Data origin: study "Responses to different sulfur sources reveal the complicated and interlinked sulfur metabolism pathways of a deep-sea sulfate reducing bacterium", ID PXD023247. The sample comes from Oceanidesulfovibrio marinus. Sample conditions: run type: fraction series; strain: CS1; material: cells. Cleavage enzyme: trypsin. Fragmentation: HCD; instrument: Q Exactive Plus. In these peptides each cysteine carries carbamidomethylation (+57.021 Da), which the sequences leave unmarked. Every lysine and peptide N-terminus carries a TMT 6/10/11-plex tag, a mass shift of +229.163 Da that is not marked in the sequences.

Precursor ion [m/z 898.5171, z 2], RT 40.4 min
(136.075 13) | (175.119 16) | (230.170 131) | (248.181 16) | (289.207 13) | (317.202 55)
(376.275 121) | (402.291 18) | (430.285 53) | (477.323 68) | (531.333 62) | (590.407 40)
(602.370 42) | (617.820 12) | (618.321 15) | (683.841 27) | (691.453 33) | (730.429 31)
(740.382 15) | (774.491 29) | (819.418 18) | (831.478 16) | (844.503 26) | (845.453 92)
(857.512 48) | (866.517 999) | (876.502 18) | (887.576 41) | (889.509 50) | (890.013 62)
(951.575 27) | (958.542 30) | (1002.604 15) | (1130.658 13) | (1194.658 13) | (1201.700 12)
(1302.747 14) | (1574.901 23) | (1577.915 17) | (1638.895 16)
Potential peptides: {"SLTAQDLM(+15.99)TLTK": "99%"}
Modified residues: oxidation on M8 | Calculated monoisotopic mass: 1795.0167 Da | Bonds covered: 11 of 11 | Neutral mass: 1795.020 Da | Order not fixed by the main ion series: none
Identified fragments: p-CH4SO++ = 866.52, tag ion = 230.17, y_1 = 376.28, b_6 = 845.45, y_2 = 477.32, b_3 = 531.33, p-H2O++ iso1 = 890.01, b_1 = 317.20, b_2 = 430.29, p-H2O++ = 889.51, b_4 = 602.37, y_6-CH4SO = 887.58, y_3 = 590.41, y_4 = 691.45, b_5 = 730.43, b_7 = 958.54, y_5-CH4SO = 774.49, y_6 = 951.58, a_2 = 402.29, y_7-CH4SO = 1002.60, y_10-CH4SO = 1302.75, y_8-CH4SO = 1130.66, y_8 = 1194.66, a_1 = 289.21, y_9-CH4SO = 1201.70